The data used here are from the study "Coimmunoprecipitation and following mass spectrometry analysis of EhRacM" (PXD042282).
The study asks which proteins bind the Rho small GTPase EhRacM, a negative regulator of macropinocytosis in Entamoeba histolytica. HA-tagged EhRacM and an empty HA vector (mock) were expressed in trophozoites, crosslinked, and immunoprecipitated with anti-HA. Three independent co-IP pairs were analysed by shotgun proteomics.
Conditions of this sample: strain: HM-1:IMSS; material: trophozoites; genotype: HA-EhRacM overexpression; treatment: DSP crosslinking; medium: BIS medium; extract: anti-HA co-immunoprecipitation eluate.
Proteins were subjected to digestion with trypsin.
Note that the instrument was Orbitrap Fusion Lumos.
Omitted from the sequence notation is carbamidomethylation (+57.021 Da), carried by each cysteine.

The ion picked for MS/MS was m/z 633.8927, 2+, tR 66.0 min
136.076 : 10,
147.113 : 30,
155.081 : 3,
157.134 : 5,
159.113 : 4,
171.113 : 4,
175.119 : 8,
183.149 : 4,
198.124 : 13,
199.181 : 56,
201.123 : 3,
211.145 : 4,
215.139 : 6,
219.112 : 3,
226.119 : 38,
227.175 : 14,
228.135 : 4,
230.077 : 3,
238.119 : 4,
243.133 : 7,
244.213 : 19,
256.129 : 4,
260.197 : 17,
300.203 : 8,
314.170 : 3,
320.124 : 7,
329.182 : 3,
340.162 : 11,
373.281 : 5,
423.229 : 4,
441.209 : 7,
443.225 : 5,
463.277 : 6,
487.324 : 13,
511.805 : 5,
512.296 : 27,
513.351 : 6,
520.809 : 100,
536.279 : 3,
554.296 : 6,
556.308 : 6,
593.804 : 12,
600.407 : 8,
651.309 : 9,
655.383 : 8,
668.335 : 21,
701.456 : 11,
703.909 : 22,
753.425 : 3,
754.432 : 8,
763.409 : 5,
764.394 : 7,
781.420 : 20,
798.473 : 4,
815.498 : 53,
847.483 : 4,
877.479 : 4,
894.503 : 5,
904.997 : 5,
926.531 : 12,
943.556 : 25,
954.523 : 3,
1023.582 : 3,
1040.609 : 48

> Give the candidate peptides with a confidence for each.
LLPQNTINILK [0.99]

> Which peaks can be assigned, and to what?
y1 at 147.11, y2 at 260.20, y3 at 373.28, y4 at 487.32, y5 at 600.41, y6 at 701.46, y7 at 815.50, y8 at 943.56, y9 at 1040.61, y9^2 at 520.81, b2 at 227.18, b8 at 894.50, y7-NH3 at 798.47, y8-NH3 at 926.53, y8-H2O^2 at 463.28, y9-NH3 at 1023.58, y9-H2O^2 at 511.81, y9-NH3^2 at 512.30, b8-NH3 at 877.48, a2 at 199.18, int. LP-CO at 183.15, int. PQ-CO at 198.12, int. LP at 211.15, int. TI at 215.14, int. PQ at 226.12, int. IN at 228.14, int. NTI at 329.18, int. PQN at 340.16, int. PQNT at 441.21, int. NTIN at 443.23, int. PQNTI at 554.30, int. PQNTIN at 668.34

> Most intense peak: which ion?
It is y9^2 at m/z 520.809: the last 9 residues (PQNTINILK), charge 2+.

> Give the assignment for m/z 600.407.
At m/z 600.407: y5, corresponding to the last 5 residues (INILK), charge 1+.

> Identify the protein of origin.
Uncharacterized protein (EHI_197320, C4LVE8), residues 211 to 221.

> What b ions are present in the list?
b2 and b8.